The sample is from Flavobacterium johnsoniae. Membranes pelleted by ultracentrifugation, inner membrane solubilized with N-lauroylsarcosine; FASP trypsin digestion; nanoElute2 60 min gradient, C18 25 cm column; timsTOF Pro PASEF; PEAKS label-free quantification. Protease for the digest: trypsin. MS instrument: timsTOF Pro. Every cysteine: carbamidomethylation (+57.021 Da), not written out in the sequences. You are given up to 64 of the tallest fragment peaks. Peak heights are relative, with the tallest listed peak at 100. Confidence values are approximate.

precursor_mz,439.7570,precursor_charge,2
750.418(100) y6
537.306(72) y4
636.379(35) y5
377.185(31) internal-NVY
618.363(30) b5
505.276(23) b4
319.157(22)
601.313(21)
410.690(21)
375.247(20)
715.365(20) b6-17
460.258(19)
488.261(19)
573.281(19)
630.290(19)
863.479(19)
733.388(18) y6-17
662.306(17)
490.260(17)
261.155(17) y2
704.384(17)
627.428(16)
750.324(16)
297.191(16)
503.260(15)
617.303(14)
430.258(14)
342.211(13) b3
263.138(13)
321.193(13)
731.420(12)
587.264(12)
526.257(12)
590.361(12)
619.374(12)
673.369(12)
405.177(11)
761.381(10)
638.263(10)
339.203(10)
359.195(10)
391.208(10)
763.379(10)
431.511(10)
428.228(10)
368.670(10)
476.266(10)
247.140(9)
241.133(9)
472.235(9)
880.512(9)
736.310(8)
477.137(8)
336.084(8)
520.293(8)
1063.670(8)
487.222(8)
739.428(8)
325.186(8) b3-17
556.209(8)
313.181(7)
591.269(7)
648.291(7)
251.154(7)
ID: KNVYLNK
Match confidence: 0.95
Runners-up: n/a
Modified residues: none; Formula: C40H67N11O11; Theoretical neutral mass: 877.5022 Da; Explained intensity: 36%; Bonds covered: 5 of 6; From protein: Phenylacetate-CoA ligase (SAMN05444388_101906, A0A1M5HL63); Precursor neutral mass: 877.499 Da; Residues the ladder does not order: N6-K7